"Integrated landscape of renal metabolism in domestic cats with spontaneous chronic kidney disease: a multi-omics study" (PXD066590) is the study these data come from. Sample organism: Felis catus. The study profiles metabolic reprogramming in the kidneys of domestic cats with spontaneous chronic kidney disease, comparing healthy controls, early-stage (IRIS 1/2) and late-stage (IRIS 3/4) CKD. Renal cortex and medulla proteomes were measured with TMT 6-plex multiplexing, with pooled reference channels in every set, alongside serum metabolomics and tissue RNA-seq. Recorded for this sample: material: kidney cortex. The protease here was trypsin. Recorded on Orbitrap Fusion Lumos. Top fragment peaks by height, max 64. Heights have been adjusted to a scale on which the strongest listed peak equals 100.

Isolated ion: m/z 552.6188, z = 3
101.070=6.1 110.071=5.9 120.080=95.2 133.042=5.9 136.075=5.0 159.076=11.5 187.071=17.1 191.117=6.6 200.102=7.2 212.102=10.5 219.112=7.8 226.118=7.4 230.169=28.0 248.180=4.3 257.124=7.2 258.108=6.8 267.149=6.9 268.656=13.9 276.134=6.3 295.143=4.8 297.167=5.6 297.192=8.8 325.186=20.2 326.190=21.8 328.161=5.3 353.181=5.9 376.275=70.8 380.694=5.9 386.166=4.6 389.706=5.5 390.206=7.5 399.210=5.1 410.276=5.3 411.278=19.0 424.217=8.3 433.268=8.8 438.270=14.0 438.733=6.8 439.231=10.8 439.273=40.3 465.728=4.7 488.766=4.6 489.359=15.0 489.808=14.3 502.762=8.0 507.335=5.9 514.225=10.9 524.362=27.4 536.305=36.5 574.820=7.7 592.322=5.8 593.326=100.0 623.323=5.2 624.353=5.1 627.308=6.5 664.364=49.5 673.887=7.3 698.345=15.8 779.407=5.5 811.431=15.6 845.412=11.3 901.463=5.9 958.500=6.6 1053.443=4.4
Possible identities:
#1 DAAQQIAFFAGC(cam)K(tmt) - 99%
Modifications: carbamidomethylation on C12 and a TMT 6/10/11-plex tag on K13; Elemental formula: C71[13C]4H115N18[15N]O21S; Calculated mass: 1654.8340 Da; Mass error: +0.3 ppm; Bond coverage: 11 of 12; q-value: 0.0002; Measured neutral mass: 1654.835 Da
Peak identities: y3+ = 593.326, Imm-F = 120.080, y1+ = 376.275, y4+ = 664.364, y2+ = 536.305, whole tag = 230.169, b2+ = 187.071, b7+ = 698.345, y5+ = 811.431, y2++ = 268.656, a2+ = 159.076, b8+ = 845.412, b5+ = 514.225, internal-AF = 219.112, internal-QQ = 257.124, internal-AQ = 200.102, internal-FF-CO = 267.149, b3+ = 258.108, y6+ = 958.500, internal-AF-CO = 191.117, b6+ = 627.308, internal-FAG = 276.134, Imm-Q = 101.070, Imm-C(cam) = 133.042, y3++ = 297.167, internal-AQQ = 328.161, internal-FF = 295.143, b4+ = 386.166